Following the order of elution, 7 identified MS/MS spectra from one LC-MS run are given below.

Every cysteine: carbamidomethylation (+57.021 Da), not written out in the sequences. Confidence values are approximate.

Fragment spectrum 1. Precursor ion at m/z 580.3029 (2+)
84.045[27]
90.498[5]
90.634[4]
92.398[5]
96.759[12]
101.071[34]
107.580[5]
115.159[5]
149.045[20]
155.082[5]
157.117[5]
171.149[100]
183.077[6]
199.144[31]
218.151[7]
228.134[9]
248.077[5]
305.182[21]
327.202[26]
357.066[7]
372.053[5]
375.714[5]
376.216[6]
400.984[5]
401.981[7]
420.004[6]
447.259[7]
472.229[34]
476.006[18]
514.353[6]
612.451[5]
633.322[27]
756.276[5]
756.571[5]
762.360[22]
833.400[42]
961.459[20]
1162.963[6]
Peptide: VVQAEGEAASAK (very strong, 99%)
Precursor mass error: +2.7 ppm
Precursor neutral mass: 1158.591 Da
Explained peaks: {"imm. E-H2O": 84.045, "imm. Q": 101.071, "a2": 171.149, "b2": 199.144, "y2": 218.151, "VQ internal": 228.134, "y3": 305.182, "b3": 327.202, "y4": 376.216, "y5": 447.259, "y10-H2O²⁺": 472.229, "y7": 633.322, "y8": 762.360, "y9": 833.400, "y10": 961.459}

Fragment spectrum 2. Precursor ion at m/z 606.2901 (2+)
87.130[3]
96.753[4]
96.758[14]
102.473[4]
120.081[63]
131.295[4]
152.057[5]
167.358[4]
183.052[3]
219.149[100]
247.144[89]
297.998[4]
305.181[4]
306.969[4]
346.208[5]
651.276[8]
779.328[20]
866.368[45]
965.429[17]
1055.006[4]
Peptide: VFVSGACDASAK (strong, 90%)
Precursor mass error: +0.3 ppm
Precursor neutral mass: 1210.566 Da
Explained peaks: {"imm. F": 120.081, "a2": 219.149, "b2": 247.144, "y3": 305.181, "b3": 346.208, "y6": 651.276, "y8": 779.328, "y9": 866.368, "y10": 965.429}

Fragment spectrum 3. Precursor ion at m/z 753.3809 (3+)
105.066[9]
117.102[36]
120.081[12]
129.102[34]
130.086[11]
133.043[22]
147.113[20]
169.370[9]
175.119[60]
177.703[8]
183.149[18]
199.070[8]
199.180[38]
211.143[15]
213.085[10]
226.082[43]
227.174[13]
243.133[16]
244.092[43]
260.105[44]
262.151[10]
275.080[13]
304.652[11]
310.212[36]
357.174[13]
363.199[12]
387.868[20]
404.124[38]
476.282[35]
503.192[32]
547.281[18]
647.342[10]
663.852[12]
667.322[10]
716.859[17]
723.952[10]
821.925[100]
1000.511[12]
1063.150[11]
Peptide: VCNEIPIVLCGNKVDEKDR (strong, 90%)
Precursor mass error: +0.6 ppm
Precursor neutral mass: 2257.121 Da
Explained peaks: {"imm. C(cam)": 133.043, "y1": 175.119, "b2": 260.105, "PIV internal": 310.212, "NEI internal": 357.174, "CNE internal": 404.124, "b4": 503.192, "y4": 547.281, "y11²⁺": 667.322, "y12²⁺": 716.859, "y14²⁺": 821.925}

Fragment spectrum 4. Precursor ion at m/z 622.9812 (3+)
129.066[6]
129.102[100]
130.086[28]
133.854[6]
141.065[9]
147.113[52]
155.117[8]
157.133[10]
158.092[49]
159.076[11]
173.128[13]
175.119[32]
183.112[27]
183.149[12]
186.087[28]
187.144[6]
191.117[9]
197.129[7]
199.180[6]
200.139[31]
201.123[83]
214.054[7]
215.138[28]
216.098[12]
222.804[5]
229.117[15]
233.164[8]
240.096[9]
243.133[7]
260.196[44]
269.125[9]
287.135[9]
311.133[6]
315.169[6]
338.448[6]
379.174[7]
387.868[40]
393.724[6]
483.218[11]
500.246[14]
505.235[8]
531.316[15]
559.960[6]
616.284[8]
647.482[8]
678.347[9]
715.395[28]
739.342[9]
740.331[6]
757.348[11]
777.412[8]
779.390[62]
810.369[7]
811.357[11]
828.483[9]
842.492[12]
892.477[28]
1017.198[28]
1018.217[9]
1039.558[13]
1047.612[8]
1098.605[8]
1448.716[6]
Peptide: NATNVEQAFLTM(ox)AAEIK (very strong, 99%)
Precursor mass error: +1.3 ppm
Precursor neutral mass: 1865.922 Da
Explained peaks: {"y1-H2O": 129.102, "y1-NH3": 130.086, "y1": 147.113, "a2": 158.092, "b2": 186.087, "y2": 260.196, "b3-H2O": 269.125, "b3": 287.135, "b5-NH3": 483.218, "b5": 500.246, "y5": 531.316, "y6": 678.347, "y7-CH4SO": 715.395, "b7-H2O": 739.342, "b7-NH3": 740.331, "b7": 757.348, "y7": 779.390, "b8-H2O": 810.369, "b8-NH3": 811.357, "y8-CH4SO": 828.483, "y8": 892.477, "y9": 1039.558}

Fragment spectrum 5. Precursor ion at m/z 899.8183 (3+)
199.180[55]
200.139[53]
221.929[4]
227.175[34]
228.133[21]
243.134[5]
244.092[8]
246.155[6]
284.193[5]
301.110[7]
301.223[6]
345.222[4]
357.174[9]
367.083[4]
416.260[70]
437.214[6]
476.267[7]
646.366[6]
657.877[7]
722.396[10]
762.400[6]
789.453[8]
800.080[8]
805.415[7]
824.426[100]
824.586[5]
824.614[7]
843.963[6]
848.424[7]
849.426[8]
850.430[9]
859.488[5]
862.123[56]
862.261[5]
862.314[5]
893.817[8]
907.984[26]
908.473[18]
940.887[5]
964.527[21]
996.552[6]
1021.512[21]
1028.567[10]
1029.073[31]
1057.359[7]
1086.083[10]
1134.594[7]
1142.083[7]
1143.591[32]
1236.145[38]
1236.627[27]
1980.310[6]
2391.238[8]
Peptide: ILGQDDKIELEETGRVLSIGDGIAR (very strong, 99%)
Precursor mass error: -0.5 ppm
Precursor neutral mass: 2696.433 Da
Explained peaks: {"a2": 199.180, "b2": 227.175, "IE internal": 243.134, "QD internal": 244.092, "y2": 246.155, "b3": 284.193, "GQD internal": 301.110, "DGIA internal": 357.174, "y4": 416.260, "y13²⁺": 657.877, "y14²⁺": 722.396, "y22³⁺": 805.415, "y23³⁺": 824.426, "b15²⁺": 849.426, "y24³⁺": 862.123, "p-H2O³⁺": 893.817, "y17²⁺": 907.984, "y18²⁺": 964.527, "y19²⁺": 1028.567, "y20²⁺": 1086.083, "y21-H2O²⁺": 1134.594, "y21²⁺": 1143.591, "y23²⁺": 1236.145, "b11-H2O": 1236.627}

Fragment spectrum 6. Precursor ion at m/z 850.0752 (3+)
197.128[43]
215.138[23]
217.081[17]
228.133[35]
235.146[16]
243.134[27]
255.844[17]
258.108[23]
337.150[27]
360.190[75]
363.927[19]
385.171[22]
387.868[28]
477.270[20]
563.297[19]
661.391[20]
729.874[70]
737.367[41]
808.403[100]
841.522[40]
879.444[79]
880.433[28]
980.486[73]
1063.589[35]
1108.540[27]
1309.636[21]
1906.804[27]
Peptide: LTYVALDFEQEMQTAASSSSLEK (strong, 90%)
Precursor mass error: -0.5 ppm
Precursor neutral mass: 2547.204 Da
Explained peaks: {"b2-H2O": 197.128, "b2": 215.138, "LE internal": 243.134, "EQ internal": 258.108, "b3-H2O": 360.190, "b4": 477.270, "y5": 563.297, "b6": 661.391, "y7": 737.367, "y8": 808.403, "y9": 879.444, "y10": 980.486, "y11": 1108.540, "b11": 1309.636}

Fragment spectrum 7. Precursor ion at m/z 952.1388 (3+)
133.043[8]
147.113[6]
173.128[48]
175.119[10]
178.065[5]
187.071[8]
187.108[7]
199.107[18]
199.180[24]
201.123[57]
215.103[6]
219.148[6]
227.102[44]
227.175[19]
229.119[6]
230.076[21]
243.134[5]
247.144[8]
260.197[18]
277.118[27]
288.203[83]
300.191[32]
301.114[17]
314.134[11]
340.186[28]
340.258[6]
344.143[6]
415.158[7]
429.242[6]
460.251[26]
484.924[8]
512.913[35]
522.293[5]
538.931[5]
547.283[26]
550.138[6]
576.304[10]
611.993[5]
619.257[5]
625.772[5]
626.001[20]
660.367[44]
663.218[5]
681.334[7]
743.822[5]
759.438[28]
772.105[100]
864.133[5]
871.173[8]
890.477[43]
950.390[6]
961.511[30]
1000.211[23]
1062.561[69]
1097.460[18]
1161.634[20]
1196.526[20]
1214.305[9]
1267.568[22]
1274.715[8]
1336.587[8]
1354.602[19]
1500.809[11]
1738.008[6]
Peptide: NDANPETHAFVASPELVTAMVISGDLR (very strong, 99%)
Precursor mass error: -0.7 ppm
Precursor neutral mass: 2853.395 Da
Explained peaks: {"VT-CO internal": 173.128, "y1": 175.119, "DA internal": 187.071, "PE-CO internal": 199.107, "VT internal": 201.123, "FV-CO internal": 219.148, "PE internal": 227.102, "DL internal": 229.119, "b2": 230.076, "EL internal": 243.134, "FV internal": 247.144, "y2": 288.203, "VIS internal": 300.191, "b3": 301.114, "SPE internal": 314.134, "PEL internal": 340.186, "b4": 415.158, "y4": 460.251, "y5": 547.283, "b12-NH3²⁺": 625.772, "y6": 660.367, "y7": 759.438, "y8": 890.477, "b9": 950.390, "y9": 961.511, "y10": 1062.561, "b10": 1097.460, "y11": 1161.634, "b11": 1196.526, "b12": 1267.568, "y12": 1274.715, "b13-H2O": 1336.587, "b13": 1354.602, "y14": 1500.809}

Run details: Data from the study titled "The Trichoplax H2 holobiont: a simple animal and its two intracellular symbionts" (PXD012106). Sample origin: Trichoplax sp. H2. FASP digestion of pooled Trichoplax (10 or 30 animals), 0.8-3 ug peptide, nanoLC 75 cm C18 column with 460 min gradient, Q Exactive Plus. Recorded for this sample: material: whole animals. Digestion protease: trypsin. The fragments were produced by HCD.